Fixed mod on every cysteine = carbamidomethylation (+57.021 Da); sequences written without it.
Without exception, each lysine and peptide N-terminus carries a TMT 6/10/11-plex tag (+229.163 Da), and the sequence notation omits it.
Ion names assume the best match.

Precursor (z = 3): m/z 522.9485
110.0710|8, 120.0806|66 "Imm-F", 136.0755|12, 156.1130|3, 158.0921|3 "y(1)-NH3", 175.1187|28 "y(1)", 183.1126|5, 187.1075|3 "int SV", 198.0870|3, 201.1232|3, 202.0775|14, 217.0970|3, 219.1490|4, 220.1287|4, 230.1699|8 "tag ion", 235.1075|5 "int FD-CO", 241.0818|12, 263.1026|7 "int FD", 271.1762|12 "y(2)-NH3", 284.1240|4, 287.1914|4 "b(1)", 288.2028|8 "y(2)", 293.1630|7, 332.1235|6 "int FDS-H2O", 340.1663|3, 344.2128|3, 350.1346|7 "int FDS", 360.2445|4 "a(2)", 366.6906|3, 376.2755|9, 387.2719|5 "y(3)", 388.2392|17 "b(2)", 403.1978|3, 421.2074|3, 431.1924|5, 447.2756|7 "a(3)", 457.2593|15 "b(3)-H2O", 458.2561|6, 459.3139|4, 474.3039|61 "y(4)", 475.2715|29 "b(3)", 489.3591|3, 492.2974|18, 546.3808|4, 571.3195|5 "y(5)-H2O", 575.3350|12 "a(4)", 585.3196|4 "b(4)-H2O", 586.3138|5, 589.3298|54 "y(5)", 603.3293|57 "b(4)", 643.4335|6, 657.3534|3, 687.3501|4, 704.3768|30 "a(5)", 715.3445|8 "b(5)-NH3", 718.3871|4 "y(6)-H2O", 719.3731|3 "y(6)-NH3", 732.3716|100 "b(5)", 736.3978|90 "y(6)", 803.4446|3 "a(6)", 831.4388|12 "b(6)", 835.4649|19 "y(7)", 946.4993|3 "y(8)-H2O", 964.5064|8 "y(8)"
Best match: GTSQEVFDSVIR [0.99]
Calculated mass: 1565.8252 Da; Precursor mass error: -1.0 ppm; Cleavages seen: 11 of 11; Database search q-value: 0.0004; Protein: 3-hydroxyacyl-CoA dehydrogenase (EU348_03945, A0A411DJ02); Residues the ladder does not order: none

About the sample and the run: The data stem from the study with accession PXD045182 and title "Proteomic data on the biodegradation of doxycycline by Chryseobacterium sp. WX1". The sample originates from Chryseobacterium sp. P567. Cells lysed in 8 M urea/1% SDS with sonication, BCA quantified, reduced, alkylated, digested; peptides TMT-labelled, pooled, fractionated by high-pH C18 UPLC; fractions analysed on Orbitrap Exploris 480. Conditions of this sample: strain: WX1; material: cells; time: 24 h; medium: doxycycline degradation medium. Digestion enzyme: trypsin. Run on Orbitrap Exploris 480, fragmented with HCD.